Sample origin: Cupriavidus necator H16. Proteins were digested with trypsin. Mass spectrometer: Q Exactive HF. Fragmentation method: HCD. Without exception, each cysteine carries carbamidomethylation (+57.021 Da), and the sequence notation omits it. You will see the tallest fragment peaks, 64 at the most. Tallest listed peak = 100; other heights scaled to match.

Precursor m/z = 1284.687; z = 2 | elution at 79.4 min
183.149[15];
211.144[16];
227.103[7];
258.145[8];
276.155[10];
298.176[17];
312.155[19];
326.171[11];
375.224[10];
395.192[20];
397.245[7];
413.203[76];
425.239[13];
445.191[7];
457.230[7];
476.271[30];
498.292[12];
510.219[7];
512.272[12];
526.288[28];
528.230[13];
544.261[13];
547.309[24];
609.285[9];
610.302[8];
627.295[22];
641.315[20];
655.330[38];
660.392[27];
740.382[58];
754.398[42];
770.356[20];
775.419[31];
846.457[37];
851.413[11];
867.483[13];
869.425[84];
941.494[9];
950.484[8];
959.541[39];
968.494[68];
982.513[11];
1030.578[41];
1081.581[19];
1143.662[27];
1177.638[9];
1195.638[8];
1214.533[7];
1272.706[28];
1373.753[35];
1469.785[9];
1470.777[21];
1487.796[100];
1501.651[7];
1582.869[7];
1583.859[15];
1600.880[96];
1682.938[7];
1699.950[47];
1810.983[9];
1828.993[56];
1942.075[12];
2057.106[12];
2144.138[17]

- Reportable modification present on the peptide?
  Negative.

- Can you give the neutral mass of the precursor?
  Computed: 2567.359 Da. Method: (m/z − 1.00728) × 2.

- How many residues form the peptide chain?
  The peptide is 24 residues long.

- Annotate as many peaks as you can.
  y2 = 276.16, y3 = 375.22, y4 = 476.27, y5 = 547.31, y6 = 660.39, y7 = 775.42, y8 = 846.46, y9 = 959.54, y10 = 1030.58, y11 = 1143.66, y12 = 1272.71, y13 = 1373.75, y14 = 1487.80, y15 = 1600.88, y16 = 1699.95, y17 = 1828.99, y18 = 1942.08, y19 = 2057.11, y20 = 2144.14, y22(2+) = 1177.64, b3 = 312.16, b4 = 425.24, b5 = 512.27, b6 = 627.30, b7 = 740.38, b8 = 869.43, b9 = 968.49, b10 = 1081.58, y2-H2O = 258.15, y14-H2O = 1469.79, y14-NH3 = 1470.78, y15-H2O = 1582.87, y15-NH3 = 1583.86, y17-H2O = 1810.98, b6-H2O = 609.29, b8-H2O = 851.41, b9-H2O = 950.48, a4 = 397.25, int PL-CO = 183.15, int PL = 211.14, int PLS = 298.18, int DPL = 326.17, int DPLS = 413.20, int SDIE = 445.19, int DIEV = 457.23, int PLSDI = 526.29, int PLSDIE = 655.33

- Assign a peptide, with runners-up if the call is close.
  VDPLSDIEVINTELALADLATVEK (prob. 99%)

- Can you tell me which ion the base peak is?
  Ion: y14. m/z: 1487.796. Corresponds to the last 14 residues (NTELALADLATVEK), charge 1+.